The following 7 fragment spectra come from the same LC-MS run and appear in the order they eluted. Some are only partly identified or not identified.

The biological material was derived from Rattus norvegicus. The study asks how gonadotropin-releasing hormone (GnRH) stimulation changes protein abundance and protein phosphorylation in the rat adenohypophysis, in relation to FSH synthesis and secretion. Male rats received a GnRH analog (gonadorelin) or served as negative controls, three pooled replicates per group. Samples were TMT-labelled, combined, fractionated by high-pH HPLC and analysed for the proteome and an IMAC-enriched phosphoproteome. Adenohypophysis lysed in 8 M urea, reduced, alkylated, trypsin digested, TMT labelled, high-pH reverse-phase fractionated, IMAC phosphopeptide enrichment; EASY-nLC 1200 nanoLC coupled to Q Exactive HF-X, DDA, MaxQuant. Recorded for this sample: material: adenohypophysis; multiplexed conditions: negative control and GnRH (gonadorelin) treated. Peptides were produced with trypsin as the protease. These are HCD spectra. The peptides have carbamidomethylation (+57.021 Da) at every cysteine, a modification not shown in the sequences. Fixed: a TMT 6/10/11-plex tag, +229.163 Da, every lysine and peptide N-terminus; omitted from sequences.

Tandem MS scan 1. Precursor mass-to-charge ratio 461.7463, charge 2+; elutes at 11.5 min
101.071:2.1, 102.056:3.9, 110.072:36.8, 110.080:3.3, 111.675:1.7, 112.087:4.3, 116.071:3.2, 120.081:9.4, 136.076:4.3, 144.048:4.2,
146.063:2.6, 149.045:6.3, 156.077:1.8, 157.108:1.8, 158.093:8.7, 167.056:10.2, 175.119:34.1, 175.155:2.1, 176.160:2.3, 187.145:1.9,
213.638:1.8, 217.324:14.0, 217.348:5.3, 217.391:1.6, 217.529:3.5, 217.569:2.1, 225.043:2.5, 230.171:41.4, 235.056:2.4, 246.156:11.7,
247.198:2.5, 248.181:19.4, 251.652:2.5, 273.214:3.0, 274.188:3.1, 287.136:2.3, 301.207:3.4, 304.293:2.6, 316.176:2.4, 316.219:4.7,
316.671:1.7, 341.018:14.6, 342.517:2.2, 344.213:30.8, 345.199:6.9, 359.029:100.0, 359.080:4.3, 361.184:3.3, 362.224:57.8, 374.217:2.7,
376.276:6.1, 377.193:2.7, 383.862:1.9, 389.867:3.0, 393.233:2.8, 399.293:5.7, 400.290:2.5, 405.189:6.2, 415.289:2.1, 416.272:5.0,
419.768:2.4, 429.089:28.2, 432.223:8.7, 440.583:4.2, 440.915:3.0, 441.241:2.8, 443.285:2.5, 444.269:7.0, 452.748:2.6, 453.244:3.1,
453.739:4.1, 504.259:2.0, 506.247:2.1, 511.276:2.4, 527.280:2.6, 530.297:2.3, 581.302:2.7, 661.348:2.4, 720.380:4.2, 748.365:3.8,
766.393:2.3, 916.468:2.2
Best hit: no reliable match

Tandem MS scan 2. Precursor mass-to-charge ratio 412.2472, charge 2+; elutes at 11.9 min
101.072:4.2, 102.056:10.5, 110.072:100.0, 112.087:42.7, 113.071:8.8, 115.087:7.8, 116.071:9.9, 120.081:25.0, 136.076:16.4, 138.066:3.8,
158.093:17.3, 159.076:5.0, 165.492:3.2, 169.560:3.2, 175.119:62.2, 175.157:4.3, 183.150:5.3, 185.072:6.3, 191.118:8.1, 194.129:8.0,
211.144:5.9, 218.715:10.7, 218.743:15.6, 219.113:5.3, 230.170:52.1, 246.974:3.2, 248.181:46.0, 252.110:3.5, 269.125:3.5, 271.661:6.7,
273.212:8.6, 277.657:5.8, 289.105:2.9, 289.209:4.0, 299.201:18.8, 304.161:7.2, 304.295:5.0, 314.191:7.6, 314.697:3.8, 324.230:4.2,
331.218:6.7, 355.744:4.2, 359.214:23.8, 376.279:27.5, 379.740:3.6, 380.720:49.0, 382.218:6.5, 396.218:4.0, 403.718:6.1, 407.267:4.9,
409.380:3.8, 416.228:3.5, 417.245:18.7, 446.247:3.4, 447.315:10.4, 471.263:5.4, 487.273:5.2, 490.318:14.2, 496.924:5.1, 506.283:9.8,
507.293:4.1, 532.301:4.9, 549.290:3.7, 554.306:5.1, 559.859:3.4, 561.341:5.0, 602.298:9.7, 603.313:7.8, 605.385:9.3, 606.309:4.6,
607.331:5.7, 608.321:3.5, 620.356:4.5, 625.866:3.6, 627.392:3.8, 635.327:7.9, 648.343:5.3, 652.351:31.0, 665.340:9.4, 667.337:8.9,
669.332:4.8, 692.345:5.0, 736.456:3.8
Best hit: unidentified

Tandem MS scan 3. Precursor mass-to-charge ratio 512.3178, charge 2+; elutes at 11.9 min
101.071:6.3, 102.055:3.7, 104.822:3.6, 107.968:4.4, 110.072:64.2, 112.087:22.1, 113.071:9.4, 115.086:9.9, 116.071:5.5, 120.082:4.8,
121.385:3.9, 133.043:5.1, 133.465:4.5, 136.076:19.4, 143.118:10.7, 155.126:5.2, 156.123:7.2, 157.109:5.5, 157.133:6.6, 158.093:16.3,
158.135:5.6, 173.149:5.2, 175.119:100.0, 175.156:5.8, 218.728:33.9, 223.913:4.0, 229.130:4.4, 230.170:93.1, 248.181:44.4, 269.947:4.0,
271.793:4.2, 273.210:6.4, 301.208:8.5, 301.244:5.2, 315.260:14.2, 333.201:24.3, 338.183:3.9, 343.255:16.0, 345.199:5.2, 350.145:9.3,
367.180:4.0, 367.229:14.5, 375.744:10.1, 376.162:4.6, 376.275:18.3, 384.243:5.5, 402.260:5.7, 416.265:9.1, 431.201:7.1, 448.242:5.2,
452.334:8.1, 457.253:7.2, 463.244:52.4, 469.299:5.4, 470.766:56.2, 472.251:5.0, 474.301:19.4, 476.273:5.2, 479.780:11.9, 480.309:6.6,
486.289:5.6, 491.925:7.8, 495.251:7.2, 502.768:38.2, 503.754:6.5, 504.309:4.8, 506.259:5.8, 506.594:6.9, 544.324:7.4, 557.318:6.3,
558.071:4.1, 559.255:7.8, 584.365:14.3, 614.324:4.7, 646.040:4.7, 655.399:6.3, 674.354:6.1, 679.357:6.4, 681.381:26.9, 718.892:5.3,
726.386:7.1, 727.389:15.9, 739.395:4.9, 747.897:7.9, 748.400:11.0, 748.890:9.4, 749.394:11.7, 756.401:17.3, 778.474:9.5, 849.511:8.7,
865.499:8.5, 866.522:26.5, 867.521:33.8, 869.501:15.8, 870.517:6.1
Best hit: IHQGIAR [likely]
Peak identities:
175.119	y1+
416.265	y4+
544.324	y5+
681.381	y6+
343.255	b1+
480.309	b2+
333.201	b4++
778.474	b5+
849.511	b6+
157.109	y1-H2O+
158.093	y1-NH3+
229.130	y2-NH3+
315.260	a1+
101.071	imm(Q)
110.072	imm(H)
112.087	imm(R-NH3)
230.170	tag ion

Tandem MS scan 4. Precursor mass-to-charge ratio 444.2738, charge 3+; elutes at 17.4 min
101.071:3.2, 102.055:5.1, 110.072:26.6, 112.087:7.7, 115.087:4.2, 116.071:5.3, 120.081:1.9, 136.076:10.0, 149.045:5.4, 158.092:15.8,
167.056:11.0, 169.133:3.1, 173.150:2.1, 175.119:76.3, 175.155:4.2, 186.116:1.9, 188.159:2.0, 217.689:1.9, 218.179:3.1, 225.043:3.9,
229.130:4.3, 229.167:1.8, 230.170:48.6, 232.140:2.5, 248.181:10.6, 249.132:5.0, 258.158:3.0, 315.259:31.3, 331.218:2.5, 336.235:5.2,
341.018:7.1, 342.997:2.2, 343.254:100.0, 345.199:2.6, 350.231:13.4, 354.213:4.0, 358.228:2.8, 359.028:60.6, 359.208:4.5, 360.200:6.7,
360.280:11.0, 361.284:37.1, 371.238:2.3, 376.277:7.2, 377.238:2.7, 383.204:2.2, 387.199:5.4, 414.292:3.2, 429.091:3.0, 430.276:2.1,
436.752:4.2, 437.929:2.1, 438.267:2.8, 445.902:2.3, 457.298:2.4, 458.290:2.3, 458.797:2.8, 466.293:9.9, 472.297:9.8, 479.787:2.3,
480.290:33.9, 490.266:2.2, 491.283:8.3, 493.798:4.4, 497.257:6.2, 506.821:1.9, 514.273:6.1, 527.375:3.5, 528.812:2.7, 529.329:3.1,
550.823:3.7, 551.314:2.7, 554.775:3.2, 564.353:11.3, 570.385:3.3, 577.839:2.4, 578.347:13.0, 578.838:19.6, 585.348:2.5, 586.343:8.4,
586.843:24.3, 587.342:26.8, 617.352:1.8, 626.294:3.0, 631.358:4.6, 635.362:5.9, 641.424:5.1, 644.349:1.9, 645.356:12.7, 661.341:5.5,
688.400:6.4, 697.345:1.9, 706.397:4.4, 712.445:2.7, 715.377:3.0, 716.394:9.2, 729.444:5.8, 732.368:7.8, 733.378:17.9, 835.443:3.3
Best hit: no peptide assigned

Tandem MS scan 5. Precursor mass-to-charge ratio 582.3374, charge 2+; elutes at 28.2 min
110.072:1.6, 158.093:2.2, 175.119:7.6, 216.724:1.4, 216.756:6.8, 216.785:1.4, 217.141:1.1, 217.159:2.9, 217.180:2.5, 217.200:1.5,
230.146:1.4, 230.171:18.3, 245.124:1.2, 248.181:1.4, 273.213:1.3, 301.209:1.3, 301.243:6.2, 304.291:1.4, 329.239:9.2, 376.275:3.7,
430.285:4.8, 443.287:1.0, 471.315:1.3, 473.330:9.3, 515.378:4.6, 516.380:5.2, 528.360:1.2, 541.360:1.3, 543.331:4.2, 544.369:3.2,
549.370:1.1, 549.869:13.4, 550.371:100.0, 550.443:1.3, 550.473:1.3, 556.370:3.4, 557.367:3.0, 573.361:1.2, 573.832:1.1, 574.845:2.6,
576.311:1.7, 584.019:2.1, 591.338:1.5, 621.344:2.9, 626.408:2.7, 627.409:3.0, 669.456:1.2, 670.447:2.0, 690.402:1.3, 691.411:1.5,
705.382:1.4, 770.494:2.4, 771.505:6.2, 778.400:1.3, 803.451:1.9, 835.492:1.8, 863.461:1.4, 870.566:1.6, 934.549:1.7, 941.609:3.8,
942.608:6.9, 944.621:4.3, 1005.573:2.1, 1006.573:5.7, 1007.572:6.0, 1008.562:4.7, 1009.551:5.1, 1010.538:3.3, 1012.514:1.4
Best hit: ALEPYVSR [toss-up]
Peak identities:
175.119	y1+
621.344	y5+
863.461	y7+
301.209	b1+
543.331	b3+
803.451	b5+
158.093	y1-NH3+
245.124	y2-NH3+
273.213	a1+
573.832	parent-NH3++
230.171	tag ion

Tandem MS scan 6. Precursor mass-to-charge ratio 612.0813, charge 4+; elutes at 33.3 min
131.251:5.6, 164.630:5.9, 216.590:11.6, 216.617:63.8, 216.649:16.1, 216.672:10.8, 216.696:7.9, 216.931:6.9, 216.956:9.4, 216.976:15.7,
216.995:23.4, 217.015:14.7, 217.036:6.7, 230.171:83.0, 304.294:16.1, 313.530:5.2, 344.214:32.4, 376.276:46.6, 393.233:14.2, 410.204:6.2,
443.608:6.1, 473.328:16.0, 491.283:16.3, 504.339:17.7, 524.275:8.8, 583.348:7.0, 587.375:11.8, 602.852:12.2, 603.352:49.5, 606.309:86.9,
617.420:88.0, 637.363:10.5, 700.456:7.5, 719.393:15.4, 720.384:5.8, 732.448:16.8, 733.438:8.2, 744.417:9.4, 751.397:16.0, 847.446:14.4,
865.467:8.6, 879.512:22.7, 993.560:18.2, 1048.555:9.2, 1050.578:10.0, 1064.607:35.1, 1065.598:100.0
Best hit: no confident match

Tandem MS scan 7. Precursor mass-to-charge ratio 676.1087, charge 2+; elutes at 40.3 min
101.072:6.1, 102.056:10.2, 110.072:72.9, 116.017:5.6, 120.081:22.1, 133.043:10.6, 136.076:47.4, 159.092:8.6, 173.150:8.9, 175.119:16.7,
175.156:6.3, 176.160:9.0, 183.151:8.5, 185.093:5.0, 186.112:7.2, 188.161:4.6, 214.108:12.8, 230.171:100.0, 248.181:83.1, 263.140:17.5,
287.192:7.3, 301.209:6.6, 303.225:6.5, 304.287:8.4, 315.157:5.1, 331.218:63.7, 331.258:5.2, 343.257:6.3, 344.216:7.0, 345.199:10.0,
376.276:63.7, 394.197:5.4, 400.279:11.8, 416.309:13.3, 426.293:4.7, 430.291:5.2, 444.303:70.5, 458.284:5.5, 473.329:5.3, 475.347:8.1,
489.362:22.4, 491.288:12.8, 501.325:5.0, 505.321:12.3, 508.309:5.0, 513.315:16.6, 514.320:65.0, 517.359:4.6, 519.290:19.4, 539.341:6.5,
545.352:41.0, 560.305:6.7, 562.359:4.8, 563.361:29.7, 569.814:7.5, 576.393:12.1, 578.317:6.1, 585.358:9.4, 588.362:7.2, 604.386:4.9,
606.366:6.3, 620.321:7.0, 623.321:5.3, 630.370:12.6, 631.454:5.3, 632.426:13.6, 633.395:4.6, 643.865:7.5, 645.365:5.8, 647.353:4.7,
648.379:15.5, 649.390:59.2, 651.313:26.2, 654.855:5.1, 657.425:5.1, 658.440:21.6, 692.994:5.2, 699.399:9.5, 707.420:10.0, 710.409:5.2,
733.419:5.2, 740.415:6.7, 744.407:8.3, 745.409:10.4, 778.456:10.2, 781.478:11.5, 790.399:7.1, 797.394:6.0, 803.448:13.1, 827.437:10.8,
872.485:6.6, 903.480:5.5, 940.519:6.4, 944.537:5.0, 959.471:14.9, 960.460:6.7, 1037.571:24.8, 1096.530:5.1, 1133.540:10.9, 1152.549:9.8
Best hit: not identified